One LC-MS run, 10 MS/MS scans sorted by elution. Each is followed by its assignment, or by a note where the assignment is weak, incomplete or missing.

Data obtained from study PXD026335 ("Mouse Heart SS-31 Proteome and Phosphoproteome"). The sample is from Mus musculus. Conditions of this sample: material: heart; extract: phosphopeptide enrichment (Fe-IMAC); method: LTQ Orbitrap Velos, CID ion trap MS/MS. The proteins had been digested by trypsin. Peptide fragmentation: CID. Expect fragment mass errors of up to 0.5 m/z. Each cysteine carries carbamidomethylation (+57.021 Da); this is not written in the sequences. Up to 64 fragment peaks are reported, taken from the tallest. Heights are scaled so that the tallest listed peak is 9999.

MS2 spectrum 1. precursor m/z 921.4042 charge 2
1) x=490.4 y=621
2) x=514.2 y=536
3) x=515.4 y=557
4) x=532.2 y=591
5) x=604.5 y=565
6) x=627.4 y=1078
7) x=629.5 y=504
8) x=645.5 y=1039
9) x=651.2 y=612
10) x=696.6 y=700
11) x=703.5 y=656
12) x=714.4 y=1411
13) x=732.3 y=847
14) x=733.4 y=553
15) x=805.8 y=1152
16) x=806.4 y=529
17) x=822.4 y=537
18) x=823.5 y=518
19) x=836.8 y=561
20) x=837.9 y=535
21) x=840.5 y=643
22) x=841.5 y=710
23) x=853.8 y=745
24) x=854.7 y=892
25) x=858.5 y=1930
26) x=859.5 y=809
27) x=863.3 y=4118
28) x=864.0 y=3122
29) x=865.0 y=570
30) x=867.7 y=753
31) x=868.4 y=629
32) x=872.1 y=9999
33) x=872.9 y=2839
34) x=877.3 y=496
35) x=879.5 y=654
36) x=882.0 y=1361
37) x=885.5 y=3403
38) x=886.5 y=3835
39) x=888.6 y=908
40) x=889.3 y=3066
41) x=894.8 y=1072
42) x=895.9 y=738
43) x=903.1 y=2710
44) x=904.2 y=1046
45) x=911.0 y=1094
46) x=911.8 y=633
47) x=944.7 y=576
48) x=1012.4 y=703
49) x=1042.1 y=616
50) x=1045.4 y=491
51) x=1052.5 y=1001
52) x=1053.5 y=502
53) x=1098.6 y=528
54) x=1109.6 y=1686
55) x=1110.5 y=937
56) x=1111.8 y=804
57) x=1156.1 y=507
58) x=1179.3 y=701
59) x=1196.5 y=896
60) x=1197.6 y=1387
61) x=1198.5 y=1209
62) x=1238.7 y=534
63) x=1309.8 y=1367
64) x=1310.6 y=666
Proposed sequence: ETATELSGS(ph)PPSNGTANK via the M+1 peak (confidence 0.85); or ETATELSGSPPS(ph)NGTANK via the M+1 peak (confidence 0.05)
Marked peaks (first sequence): [(490.4, "y_5"), (604.5, "y_6"), (885.5, "y_9"), (1052.5, "y_10"), (1109.6, "y_11"), (1196.5, "y_12"), (1309.8, "y_13"), (805.8, "y_16(2+)"), (532.2, "b_5"), (645.5, "b_6"), (732.3, "b_7"), (867.7, "y_9-18"), (1098.6, "y_12-98"), (514.2, "b_5-18"), (627.4, "b_6-18"), (714.4, "b_7-18"), (858.5, "b_9-98"), (872.1, "p-98(2+)"), (859.5, "b_9-98 M+1"), (1110.5, "y_11 M+1")]

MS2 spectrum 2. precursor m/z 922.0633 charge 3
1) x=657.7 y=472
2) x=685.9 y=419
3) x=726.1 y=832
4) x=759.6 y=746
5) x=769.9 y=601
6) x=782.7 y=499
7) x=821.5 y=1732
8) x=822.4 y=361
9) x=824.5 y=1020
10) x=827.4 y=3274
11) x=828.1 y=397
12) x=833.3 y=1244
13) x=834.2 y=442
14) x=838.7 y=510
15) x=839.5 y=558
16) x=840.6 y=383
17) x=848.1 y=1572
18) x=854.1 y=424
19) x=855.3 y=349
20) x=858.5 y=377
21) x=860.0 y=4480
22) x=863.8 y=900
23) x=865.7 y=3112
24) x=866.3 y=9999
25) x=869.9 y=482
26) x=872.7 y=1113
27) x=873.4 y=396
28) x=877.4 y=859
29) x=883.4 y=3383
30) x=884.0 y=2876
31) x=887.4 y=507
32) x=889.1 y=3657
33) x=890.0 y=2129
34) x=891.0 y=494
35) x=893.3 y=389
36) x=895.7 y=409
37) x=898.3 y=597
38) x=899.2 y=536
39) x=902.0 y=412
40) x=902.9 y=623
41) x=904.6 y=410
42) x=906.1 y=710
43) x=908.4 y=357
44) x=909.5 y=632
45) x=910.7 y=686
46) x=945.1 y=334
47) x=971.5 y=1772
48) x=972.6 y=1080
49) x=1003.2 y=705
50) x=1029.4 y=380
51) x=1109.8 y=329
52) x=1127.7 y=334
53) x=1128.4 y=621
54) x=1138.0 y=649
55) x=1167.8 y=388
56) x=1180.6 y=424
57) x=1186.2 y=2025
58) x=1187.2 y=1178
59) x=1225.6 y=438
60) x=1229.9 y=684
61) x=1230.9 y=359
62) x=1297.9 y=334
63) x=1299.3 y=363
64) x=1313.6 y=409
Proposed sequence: APHSPESPGHSDNPQSS(ph)PDSLEASPR via the M+1 peak (confidence 0.80); or APHSPESPGHSDNPQS(ph)SPDSLEASPR via the M+1 peak (confidence 0.10)
Marked peaks (first sequence): [(971.5, "y_9"), (1225.6, "y_11"), (726.1, "y_13(2+)"), (884.0, "y_16(2+)"), (1029.4, "y_19(2+)"), (1186.2, "y_22(2+)"), (1313.6, "b_13"), (863.8, "b_25(3+)"), (1127.7, "y_11-98"), (833.3, "y_24-98(3+)"), (848.1, "b_17-98(2+)"), (865.7, "y_24(3+) or y_25-98(3+)"), (889.1, "p-98(3+)"), (972.6, "y_9 M+1")]

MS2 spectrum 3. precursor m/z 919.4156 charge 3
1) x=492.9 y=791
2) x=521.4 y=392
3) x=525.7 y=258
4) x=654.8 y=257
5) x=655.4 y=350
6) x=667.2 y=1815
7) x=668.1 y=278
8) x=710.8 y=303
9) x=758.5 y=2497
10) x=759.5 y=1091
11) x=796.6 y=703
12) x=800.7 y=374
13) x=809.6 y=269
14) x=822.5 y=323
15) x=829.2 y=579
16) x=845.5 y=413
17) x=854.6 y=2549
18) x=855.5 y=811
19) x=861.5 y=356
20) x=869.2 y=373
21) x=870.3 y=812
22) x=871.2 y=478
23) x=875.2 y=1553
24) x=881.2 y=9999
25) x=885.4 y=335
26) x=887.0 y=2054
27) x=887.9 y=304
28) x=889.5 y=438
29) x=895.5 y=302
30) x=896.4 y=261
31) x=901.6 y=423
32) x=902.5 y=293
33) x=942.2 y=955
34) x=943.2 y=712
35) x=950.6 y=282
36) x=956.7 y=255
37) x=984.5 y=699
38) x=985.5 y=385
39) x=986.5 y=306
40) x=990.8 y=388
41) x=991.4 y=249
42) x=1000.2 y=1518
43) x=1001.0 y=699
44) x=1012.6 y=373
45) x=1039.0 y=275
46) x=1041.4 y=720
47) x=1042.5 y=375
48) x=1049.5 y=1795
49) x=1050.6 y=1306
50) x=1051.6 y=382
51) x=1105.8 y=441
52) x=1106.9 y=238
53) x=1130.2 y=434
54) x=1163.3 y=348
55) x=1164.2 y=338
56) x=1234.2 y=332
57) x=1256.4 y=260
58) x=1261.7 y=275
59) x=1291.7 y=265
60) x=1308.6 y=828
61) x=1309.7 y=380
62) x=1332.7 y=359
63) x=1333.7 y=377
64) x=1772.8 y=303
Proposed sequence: IVERPYSGFPDAS(ph)SEGPEPTQGEAR (confidence 0.50); or IVERPYSGFPDASS(ph)EGPEPTQGEAR (confidence 0.50)
Marked peaks (first sequence): [(984.5, "y_9"), (492.9, "y_9(2+)"), (1041.4, "y_10"), (521.4, "y_10(2+)"), (854.6, "y_16(2+)"), (956.7, "y_18(2+)"), (1130.2, "y_21(2+)"), (1049.5, "b_9"), (1261.7, "b_11"), (1332.7, "b_12"), (667.2, "b_12(2+)"), (1772.8, "b_16"), (1291.7, "b_24(2+)"), (870.3, "y_8-17"), (885.4, "b_8-17"), (809.6, "b_15-98(2+)"), (758.5, "b_6 or y_7"), (1000.2, "b_18(2+) or y_19(2+)"), (871.2, "y_8-17 M+1"), (985.5, "y_9 M+1"), (1042.5, "y_10 M+1"), (1050.6, "b_9 M+1"), (1333.7, "b_12 M+1")]

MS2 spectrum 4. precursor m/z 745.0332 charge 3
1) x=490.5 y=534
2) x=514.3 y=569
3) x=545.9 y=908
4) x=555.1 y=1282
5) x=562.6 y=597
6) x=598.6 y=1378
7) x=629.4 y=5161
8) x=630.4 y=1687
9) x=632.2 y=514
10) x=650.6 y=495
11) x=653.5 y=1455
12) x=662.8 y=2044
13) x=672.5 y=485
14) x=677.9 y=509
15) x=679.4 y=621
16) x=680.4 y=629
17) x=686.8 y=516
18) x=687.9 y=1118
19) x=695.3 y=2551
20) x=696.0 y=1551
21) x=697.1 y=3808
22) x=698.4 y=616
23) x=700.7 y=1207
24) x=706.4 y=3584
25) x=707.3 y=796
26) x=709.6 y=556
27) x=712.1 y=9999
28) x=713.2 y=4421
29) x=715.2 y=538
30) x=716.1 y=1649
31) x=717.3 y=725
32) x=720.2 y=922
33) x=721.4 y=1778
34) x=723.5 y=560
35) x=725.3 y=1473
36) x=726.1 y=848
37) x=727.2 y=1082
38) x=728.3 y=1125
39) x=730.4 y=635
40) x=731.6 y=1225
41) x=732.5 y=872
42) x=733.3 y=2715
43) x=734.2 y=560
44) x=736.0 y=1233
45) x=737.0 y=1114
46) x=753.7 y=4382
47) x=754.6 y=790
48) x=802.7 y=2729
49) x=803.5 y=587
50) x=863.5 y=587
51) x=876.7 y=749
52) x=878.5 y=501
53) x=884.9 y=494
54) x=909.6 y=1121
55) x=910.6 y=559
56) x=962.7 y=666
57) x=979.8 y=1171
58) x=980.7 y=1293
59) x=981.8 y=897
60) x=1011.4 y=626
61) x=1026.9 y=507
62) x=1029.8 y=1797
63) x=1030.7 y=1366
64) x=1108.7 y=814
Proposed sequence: GHLRPAVFTESQS(ph)LPEEVR via the M+1 peak (confidence 0.80); or GHLRPAVFTES(ph)QSLPEEVR via the M+1 peak (confidence 0.15)
Marked peaks (first sequence): [(629.4, "y_5"), (909.6, "y_7"), (677.9, "y_11(2+)"), (884.9, "y_15(2+)"), (731.6, "b_7"), (878.5, "b_8"), (979.8, "b_9"), (490.5, "b_9(2+)"), (1108.7, "b_10"), (555.1, "b_10(2+)"), (598.6, "b_11(2+)"), (802.7, "b_14(2+)"), (1029.8, "b_18(2+)"), (545.9, "b_10-18(2+)"), (697.1, "b_13-98(2+)"), (753.7, "b_14-98(2+)"), (712.1, "p-98(3+)"), (630.4, "y_5 M+1"), (910.6, "y_7 M+1")]

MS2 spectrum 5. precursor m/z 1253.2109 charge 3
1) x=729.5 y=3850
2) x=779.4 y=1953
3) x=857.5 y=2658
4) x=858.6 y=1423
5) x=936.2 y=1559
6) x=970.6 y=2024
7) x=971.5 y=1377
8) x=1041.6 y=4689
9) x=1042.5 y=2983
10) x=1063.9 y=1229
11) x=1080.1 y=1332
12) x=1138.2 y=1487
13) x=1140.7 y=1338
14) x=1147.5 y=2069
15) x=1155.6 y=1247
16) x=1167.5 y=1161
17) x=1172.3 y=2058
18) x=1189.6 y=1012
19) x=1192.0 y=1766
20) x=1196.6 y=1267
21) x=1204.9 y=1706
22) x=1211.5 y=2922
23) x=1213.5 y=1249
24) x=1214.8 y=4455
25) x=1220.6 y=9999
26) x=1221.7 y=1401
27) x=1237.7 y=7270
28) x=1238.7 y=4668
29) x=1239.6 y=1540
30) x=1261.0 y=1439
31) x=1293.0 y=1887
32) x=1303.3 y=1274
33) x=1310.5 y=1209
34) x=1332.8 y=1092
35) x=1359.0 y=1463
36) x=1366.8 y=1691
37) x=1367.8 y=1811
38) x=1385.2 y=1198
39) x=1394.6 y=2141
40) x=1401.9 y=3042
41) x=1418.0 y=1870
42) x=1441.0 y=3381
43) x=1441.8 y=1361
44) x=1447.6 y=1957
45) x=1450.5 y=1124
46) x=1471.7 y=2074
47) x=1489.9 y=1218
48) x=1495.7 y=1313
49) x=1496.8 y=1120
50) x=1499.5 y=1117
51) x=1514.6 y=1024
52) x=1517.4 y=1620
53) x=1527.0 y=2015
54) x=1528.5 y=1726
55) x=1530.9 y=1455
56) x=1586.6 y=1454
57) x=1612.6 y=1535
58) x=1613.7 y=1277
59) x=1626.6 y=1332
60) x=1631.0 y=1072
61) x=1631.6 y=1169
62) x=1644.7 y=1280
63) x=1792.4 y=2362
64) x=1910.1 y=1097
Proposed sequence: RGNNS(ph)AVGSN(deam)ADLT(ph)IEEDEEEEPVALQQAQQVR (confidence 0.40); or RGN(deam)NS(ph)AVGSNADLT(ph)IEEDEEEEPVALQQAQQVR (confidence 0.20); or RGNN(deam)S(ph)AVGSNADLT(ph)IEEDEEEEPVALQQAQQVR (confidence 0.20)
Marked peaks (first sequence): [(729.5, "y_6"), (857.5, "y_7"), (970.6, "y_8"), (1041.6, "y_9"), (1140.7, "y_10"), (1237.7, "y_11"), (1366.8, "y_12"), (1495.7, "y_13"), (779.4, "b_7"), (1631.6, "b_15"), (1359.0, "b_24(2+)"), (1394.6, "b_25(2+)"), (1147.5, "b_21-98(2+)"), (1196.6, "b_21(2+) or a_12"), (1261.0, "b_22(2+) or b_23-98(2+)"), (1792.4, "b_32(2+) or y_32-18(2+)"), (1220.6, "p-98(3+)"), (858.6, "y_7 M+1"), (971.5, "y_8 M+1"), (1042.5, "y_9 M+1"), (1238.7, "y_11 M+1"), (1367.8, "y_12 M+1"), (1496.8, "y_13 M+1")]

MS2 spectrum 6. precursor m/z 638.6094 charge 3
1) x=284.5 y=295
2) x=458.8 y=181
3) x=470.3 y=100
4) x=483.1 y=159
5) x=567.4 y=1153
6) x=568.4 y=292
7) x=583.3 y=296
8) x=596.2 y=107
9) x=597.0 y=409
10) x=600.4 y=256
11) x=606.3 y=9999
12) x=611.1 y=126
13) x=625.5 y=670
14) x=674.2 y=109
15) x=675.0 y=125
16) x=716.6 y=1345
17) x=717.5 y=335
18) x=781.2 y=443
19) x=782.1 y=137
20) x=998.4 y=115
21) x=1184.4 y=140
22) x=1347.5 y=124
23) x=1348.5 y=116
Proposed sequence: S(ph)WEPFRDWYPAHSR (confidence 0.90)
Marked peaks: [(470.3, "y_4"), (567.4, "y_5"), (284.5, "y_5(2+)"), (716.6, "y_11(2+)"), (781.2, "y_12(2+)"), (583.3, "y_13(3+)"), (483.1, "b_3"), (998.4, "b_7"), (1347.5, "b_9"), (625.5, "b_9-98(2+)"), (606.3, "p-98(3+)"), (568.4, "y_5 M+1"), (1348.5, "b_9 M+1")]

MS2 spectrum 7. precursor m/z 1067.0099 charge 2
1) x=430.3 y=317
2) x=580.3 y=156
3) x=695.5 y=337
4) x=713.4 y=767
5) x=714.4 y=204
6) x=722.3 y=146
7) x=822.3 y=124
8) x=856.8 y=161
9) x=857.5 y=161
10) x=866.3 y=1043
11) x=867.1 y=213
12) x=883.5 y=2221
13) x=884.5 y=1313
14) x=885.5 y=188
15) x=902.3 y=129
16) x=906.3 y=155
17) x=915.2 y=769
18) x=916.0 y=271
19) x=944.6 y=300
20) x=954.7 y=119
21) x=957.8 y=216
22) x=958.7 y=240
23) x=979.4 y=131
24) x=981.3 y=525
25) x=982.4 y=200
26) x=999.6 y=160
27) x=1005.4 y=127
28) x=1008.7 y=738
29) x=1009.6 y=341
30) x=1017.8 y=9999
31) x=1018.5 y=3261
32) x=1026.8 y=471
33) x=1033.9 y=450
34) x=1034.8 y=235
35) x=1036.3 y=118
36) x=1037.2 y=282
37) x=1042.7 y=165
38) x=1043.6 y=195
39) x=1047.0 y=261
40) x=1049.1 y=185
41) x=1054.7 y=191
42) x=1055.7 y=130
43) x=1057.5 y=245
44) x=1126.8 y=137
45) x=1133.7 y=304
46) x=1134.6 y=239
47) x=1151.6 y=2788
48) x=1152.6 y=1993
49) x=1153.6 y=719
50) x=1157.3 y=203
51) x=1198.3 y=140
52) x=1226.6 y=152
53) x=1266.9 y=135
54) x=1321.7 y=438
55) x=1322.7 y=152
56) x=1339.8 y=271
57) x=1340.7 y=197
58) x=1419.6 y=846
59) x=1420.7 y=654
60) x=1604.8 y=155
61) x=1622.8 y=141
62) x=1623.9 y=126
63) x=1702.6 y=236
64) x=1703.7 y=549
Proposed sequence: FGVPAEGRS(ph)PPPFPGEPWK via the M+1 peak (confidence 0.90)
Marked peaks: [(430.3, "y_3"), (713.4, "y_6"), (1151.6, "y_10"), (981.3, "b_9"), (1419.6, "b_13"), (1702.6, "b_16"), (1133.7, "y_10-18"), (883.5, "b_9-98"), (1321.7, "b_13-98"), (1604.8, "b_16-98"), (866.3, "y_15(2+) or y_16-98(2+)"), (1017.8, "p-98(2+)"), (1057.5, "p-18(2+)"), (714.4, "y_6 M+1"), (884.5, "b_9-98 M+1"), (982.4, "b_9 M+1"), (1152.6, "y_10 M+1"), (1322.7, "b_13-98 M+1"), (1420.7, "b_13 M+1")]

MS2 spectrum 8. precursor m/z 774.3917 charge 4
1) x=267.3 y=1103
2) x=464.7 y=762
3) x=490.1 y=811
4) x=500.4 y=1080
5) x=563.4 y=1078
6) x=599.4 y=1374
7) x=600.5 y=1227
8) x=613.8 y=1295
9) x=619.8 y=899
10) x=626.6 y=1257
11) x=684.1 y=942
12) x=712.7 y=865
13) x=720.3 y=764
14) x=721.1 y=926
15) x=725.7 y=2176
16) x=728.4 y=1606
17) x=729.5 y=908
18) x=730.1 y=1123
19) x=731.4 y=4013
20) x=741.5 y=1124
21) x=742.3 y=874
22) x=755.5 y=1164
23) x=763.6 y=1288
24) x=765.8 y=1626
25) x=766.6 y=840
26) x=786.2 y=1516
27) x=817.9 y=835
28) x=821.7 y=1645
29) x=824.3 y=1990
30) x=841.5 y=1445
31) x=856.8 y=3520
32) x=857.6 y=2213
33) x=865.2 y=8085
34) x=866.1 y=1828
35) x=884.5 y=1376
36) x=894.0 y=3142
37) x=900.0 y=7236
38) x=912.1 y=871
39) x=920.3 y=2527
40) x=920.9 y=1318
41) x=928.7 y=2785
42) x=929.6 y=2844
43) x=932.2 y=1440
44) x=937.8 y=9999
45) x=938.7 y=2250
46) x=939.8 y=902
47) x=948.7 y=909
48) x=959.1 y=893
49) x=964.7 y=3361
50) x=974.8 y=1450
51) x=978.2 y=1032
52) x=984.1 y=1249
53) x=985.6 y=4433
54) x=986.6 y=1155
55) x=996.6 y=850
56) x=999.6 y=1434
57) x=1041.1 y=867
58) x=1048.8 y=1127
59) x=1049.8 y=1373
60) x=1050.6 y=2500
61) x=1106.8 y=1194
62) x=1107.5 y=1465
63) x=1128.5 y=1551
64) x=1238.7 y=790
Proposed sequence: (fo)-KQLEVEKLELQSALEEAEASLEHEEGK (confidence 0.80)
Marked peaks: [(599.4, "y_5"), (728.4, "y_6"), (841.5, "y_7"), (928.7, "y_8"), (464.7, "y_8(2+)"), (999.6, "y_9"), (500.4, "y_9(2+)"), (1128.5, "y_10"), (786.2, "y_14(2+)"), (821.7, "y_15(2+)"), (865.2, "y_16(2+)"), (985.6, "y_18(2+)"), (1106.8, "y_20(2+)"), (856.8, "y_23(3+)"), (900.0, "y_24(3+)"), (937.8, "y_25(3+)"), (626.6, "b_5"), (755.5, "b_6"), (996.6, "b_8"), (563.4, "b_9(2+)"), (1238.7, "b_10"), (684.1, "b_11(2+)"), (948.7, "b_16(2+)"), (984.1, "b_17(2+)"), (1048.8, "b_18(2+)"), (964.7, "b_25(3+)"), (720.3, "y_13-18(2+)")]

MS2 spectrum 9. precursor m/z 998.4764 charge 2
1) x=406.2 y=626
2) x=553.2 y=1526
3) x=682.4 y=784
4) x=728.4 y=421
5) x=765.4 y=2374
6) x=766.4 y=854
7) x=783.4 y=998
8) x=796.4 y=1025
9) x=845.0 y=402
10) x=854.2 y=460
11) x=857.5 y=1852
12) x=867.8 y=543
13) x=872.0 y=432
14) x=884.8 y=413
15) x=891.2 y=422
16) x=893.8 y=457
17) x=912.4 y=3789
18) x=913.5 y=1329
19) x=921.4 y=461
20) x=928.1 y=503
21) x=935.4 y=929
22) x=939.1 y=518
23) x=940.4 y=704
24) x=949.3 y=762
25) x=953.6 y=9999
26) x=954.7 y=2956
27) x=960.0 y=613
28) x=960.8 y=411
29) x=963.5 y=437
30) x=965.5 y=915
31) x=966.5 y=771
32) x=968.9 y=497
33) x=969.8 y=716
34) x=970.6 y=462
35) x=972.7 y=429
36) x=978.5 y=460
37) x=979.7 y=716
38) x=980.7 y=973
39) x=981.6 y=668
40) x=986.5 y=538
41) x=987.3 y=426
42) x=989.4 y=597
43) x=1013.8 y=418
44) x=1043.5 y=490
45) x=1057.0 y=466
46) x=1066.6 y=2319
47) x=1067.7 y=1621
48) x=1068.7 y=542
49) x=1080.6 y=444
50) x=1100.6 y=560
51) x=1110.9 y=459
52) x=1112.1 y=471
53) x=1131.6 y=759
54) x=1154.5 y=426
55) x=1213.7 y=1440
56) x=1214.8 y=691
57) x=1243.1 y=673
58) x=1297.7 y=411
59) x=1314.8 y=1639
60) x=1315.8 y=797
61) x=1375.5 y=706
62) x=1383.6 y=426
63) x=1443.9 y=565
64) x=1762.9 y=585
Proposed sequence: (fo)-MMDFETFLPMLQHISK (confidence 0.35)
Marked peaks: [(953.6, "y_8"), (1066.6, "y_9"), (1213.7, "y_10"), (1314.8, "y_11"), (1443.9, "y_12"), (796.4, "y_13(2+)"), (406.2, "b_3"), (553.2, "b_4"), (682.4, "b_5"), (783.4, "b_6"), (1043.5, "b_8"), (1762.9, "b_14"), (1297.7, "y_11-17"), (765.4, "b_6-18"), (912.4, "b_7-18"), (766.4, "b_6-18 M+1"), (913.5, "b_7-18 M+1"), (954.7, "y_8 M+1"), (1067.7, "y_9 M+1"), (1214.8, "y_10 M+1"), (1315.8, "y_11 M+1")]

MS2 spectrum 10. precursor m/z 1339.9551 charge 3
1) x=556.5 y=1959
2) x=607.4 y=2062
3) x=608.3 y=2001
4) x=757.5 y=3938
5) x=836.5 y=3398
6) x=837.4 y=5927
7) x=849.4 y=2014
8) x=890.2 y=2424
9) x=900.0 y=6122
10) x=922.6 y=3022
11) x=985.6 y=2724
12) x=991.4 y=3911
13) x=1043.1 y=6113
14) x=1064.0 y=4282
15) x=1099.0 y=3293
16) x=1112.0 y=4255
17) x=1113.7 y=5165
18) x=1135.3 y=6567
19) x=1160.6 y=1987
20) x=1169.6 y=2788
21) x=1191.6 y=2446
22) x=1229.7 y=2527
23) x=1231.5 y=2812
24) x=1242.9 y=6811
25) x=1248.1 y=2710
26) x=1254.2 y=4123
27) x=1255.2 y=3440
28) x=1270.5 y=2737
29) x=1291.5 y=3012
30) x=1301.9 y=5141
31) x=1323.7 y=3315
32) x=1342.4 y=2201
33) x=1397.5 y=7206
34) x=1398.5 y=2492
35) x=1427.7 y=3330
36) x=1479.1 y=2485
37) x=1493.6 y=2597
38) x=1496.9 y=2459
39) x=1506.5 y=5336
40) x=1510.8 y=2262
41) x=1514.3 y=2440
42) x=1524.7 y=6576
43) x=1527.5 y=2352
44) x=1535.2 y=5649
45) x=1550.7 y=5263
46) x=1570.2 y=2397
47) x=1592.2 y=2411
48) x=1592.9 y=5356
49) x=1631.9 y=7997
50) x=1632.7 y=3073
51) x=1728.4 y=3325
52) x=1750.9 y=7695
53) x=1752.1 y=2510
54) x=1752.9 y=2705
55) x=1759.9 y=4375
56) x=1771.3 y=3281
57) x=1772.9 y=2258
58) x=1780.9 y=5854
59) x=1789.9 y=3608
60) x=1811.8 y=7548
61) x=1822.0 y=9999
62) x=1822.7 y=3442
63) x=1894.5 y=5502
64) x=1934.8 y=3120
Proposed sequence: (fo)-DCAGVILYAAECATQVALDGIQCLGGNGYINDFPMGR (confidence 0.40)
Marked peaks: [(607.4, "y_5"), (836.5, "y_7"), (1169.6, "y_10"), (1397.5, "y_13"), (1510.8, "y_14"), (900.0, "y_16(2+)"), (1099.0, "y_20(2+)"), (1248.1, "y_23(2+)"), (1479.1, "y_27(2+)"), (1514.3, "y_28(2+)"), (1822.7, "y_34(2+)"), (757.5, "b_7"), (991.4, "b_9"), (1191.6, "b_11"), (1750.9, "b_16"), (1822.0, "b_17"), (1934.8, "b_18"), (1535.2, "b_29(2+)"), (1592.2, "b_30(2+)"), (1493.6, "y_14-17"), (1398.5, "y_13 M+1"), (1752.1, "b_16 M+1")]